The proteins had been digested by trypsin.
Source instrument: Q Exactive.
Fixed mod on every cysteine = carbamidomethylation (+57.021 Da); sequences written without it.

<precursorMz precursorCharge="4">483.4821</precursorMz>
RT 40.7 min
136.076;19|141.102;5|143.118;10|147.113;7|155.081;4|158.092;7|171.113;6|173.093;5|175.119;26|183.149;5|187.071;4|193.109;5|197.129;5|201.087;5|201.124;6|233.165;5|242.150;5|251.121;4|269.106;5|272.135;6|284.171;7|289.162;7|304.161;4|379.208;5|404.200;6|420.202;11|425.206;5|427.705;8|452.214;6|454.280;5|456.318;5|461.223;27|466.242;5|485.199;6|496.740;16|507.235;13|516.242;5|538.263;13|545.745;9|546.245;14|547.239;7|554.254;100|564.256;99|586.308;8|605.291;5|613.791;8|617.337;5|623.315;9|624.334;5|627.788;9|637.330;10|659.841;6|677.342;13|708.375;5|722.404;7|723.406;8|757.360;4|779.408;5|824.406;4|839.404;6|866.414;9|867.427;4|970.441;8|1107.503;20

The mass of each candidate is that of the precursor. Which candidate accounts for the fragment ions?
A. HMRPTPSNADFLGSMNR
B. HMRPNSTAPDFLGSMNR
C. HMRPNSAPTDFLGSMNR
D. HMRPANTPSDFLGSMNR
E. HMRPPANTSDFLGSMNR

Answer: A, HMRPTPSNADFLGSMNR. Matched b and y fragment ions: 16 for A, 13 for B, 13 for C, 13 for D and 13 for E.

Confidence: 99%
Fragment assignments: int LG-CO 143.12 | y1-NH3 158.09 | int LG 171.11 | y1 175.12 | int AD 187.07 | b2 269.11 | y2-NH3 272.14 | y2 289.16 | b7++ 404.20 | y3 420.20 | b3 425.21 | b8-H2O++ 452.21 | b8++ 461.22 | int PSNAD 485.20 | b9++ 496.74 | y4 507.24 | b10-NH3++ 545.75 | y5-H2O 546.25 | b10++ 554.25 | y5 564.26 | b5-H2O 605.29 | b5 623.32 | b11++ 627.79 | y6 677.34 | y7 824.41 | b10 1107.50